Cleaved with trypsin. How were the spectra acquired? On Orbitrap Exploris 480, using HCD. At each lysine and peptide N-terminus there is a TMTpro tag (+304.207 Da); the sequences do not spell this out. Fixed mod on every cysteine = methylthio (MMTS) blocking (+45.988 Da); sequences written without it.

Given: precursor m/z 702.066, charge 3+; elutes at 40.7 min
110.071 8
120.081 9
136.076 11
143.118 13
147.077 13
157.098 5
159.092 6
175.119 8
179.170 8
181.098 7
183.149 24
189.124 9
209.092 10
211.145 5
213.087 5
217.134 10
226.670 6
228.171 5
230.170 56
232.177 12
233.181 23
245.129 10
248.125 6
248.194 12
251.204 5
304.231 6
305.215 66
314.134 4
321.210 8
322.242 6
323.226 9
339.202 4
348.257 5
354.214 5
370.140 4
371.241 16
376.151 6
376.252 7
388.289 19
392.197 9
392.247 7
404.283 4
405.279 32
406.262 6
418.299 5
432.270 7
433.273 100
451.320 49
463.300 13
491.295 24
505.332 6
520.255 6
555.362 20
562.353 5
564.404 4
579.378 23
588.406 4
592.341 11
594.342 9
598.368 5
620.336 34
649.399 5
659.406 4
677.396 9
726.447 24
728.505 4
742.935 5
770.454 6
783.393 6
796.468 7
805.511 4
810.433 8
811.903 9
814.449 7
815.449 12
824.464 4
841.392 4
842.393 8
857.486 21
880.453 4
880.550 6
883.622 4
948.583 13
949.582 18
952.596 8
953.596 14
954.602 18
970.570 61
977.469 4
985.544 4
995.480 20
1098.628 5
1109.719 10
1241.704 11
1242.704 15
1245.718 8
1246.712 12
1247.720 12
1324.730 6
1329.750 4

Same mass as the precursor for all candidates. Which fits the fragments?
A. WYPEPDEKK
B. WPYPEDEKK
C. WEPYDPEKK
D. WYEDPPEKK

The answer is C.

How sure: 98%
Peak assignments:
| m/z | ion |
|---|---|
| 136.076 | Y immonium |
| 159.092 | W immonium |
| 305.215 | intact tag |
| 451.320 | y1 |
| 463.300 | a1 |
| 491.295 | b1 |
| 555.362 | y4(2+) |
| 592.341 | a2 |
| 620.336 | b2 |
| 742.935 | y7(2+) |
| 880.453 | b4 |
| 883.622 | y2 |
| 977.469 | b5-H2O |
| 995.480 | b5 |
| 1109.719 | y4 |